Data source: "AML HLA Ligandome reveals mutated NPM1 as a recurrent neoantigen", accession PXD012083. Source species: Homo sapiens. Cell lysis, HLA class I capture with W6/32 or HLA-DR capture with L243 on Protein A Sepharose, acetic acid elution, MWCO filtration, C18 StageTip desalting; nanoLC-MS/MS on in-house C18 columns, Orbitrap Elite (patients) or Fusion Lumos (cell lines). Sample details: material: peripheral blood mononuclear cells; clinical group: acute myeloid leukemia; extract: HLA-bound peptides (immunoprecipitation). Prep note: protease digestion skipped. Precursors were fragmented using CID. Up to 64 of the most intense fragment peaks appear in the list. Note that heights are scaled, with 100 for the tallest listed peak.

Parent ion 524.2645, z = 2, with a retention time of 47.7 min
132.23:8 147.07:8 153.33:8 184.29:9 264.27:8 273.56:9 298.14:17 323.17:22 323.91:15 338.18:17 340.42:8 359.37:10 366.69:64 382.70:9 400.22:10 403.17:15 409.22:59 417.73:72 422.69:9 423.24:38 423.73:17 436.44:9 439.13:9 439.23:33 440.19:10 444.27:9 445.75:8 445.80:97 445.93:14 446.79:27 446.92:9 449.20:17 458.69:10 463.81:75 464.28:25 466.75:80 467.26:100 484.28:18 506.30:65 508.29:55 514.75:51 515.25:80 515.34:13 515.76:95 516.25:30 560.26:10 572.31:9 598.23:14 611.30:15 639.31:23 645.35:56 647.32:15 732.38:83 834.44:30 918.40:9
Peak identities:
338.18: y2
409.22: y3
508.29: y4
645.35: y5
323.17: y5(2+)
732.38: y6
366.69: y6(2+)
423.24: y7(2+)
466.75: y8(2+)
403.17: b4
639.31: b6
298.14: b3-18
515.25: p-18(2+)
515.76: p-17(2+)
Interpretation: DSISHVAYR (99%)
PTMs: none; Elemental formula: C45H70N14O15; Intensity explained: 43%; Backbone bonds with an ion: 7 of 8; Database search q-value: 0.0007; Protein's organism: Homo sapiens; Observed mass: 1046.514 Da; Stretches of unproven order: Y8-R9